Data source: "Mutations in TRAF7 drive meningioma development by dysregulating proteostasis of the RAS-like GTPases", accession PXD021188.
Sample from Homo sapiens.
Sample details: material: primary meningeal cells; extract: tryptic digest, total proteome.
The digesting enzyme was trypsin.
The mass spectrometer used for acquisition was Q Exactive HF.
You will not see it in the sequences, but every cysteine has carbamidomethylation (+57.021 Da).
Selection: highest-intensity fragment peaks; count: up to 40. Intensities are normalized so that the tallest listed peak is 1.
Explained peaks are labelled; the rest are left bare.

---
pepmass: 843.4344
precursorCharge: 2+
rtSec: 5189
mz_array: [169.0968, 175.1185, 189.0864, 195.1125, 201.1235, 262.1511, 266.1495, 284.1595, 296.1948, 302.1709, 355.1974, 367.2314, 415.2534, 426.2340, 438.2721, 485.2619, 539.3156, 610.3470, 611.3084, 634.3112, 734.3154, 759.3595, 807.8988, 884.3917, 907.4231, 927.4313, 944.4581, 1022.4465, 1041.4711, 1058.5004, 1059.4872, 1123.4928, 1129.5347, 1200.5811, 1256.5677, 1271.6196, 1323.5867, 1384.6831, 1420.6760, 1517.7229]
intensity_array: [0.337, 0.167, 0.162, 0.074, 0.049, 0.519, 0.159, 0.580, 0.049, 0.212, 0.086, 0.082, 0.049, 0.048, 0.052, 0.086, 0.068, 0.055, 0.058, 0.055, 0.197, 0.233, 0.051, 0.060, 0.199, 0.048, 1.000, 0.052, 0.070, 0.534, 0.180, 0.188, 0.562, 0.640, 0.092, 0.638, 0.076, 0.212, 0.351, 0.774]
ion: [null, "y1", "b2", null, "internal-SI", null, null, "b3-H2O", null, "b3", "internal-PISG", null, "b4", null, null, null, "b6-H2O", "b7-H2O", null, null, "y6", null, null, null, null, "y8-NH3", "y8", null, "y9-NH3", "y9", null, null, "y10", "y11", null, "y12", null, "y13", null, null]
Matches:
- TSILAAANPISGHYDR | 0.99
PTMs: none
Elemental formula: C73H116N22O24
Calculated mass: 1684.8533 Da
Error: +0.6 ppm
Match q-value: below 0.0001
Precursor neutral mass: 1684.854 Da
Order not fixed by the main ion series: T1-S2, P9-I10, S11-D15